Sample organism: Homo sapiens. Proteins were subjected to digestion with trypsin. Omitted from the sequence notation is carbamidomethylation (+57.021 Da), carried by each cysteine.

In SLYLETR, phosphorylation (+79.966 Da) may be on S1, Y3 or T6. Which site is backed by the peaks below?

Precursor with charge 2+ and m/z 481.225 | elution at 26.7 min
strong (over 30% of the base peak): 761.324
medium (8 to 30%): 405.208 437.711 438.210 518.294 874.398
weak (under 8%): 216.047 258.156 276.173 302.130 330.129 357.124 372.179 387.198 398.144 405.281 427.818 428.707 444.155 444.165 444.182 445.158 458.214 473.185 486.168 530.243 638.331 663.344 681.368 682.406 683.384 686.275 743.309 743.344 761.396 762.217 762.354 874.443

The ions y6²⁺ at 437.711, y5 at 761.324 and y6 at 874.398 fit Y3 and not S1. Evidence: y3 at 405.208, b3 at 444.155 and y4 at 518.294. Fits Y3. Does not fit T6. Position of the modification: Y3. Written out: SLY(ph)LETR.

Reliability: 99%
Assigned peaks:
- y2-H2O, 258.156
- internal-LY(ph), 357.124
- y3-H2O, 387.198
- y3, 405.208
- y6-H2O²⁺, 428.707
- y6²⁺, 437.711
- b3, 444.155
- internal-Y(ph)LE, 486.168
- y4, 518.294
- b5, 686.275
- y5-H2O, 743.309
- y5, 761.324
- y6, 874.398